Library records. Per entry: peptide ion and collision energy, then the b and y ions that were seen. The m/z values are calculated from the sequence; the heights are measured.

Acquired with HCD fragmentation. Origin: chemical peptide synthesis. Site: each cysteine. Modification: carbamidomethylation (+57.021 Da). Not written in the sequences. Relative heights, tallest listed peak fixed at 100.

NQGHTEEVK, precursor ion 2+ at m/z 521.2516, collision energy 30
> 799.394|100 (y7)
> 246.181|57 (y2)
> 147.113|47 (y1)
> 796.322|37 (b7)
> 243.109|36 (b2)
> 742.373|23 (y6)
> 605.314|23 (y5)
> 895.390|16 (b8)
> 464.230|14 (y8++)
> 400.201|10 (y7++)
> 437.189|9 (b4)
> 300.130|7 (b3)
> 371.690|7 (y6++)
> 375.224|7 (y3)
> 667.279|6 (b6)
> 538.237|4 (b5)
> 398.665|2 (b7++)
> 927.453|1 (y8)

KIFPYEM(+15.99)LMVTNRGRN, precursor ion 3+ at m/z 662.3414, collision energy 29
> 798.885|100 (y13++)
> 872.419|94 (y14++)
> 928.961|29 (y15++)
> 389.255|19 (b3)
> 242.186|13 (b2)
> 133.061|11 (y1)
> 750.358|10 (y12++)
> 668.827|5 (y11++)
> 742.370|4 (b12++)
> 604.305|4 (y10++)
> 346.183|2 (y3)

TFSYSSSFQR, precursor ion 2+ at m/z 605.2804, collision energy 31
> 961.437|100 (y8)
> 711.342|47 (y6)
> 249.123|36 (b2)
> 874.405|27 (y7)
> 624.310|19 (y5)
> 336.155|10 (b3)
> 537.278|7 (y4)
> 175.119|6 (y1)
> 450.246|3 (y3)
> 303.178|3 (y2)
> 1108.506|2 (y9)
> 437.706|1 (y7++)
> 586.251|1 (b5)
> 554.757|1 (y9++)

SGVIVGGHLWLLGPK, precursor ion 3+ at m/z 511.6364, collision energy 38
> 713.434|100 (y6)
> 301.187|92 (y3)
> 588.848|88 (y11++)
> 539.314|84 (y10++)
> 244.129|73 (b3)
> 1077.620|62 (y10)
> 244.166|61 (y2)
> 826.519|56 (y7)
> 482.292|50 (y8++)
> 147.113|46 (y1)
> 527.355|37 (y5)
> 414.271|37 (y4)
> 510.803|24 (y9++)
> 645.390|22 (y12++)
> 145.061|21 (b2)

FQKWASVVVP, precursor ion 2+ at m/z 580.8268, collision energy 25
> 116.071|100 (y1)
> 946.515|70 (b8)
> 473.761|64 (b8++)
> 1045.583|49 (b9)
> 215.139|36 (y2)
> 847.446|29 (b7)
> 424.227|21 (b7++)
> 523.295|16 (b9++)
> 276.134|8 (b2)
> 661.346|5 (b5)
> 404.229|4 (b3)
> 748.378|3 (b6)
> 885.519|2 (y8)
> 590.309|2 (b4)
> 314.207|1 (y3)

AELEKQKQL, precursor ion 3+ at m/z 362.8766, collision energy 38
> 201.087|100 (b2)
> 132.102|70 (y1)
> 388.255|64 (y3)
> 644.409|35 (y5)
> 260.160|33 (y2)
> 322.708|21 (y5++)
> 773.452|14 (y6)
> 516.314|14 (y4)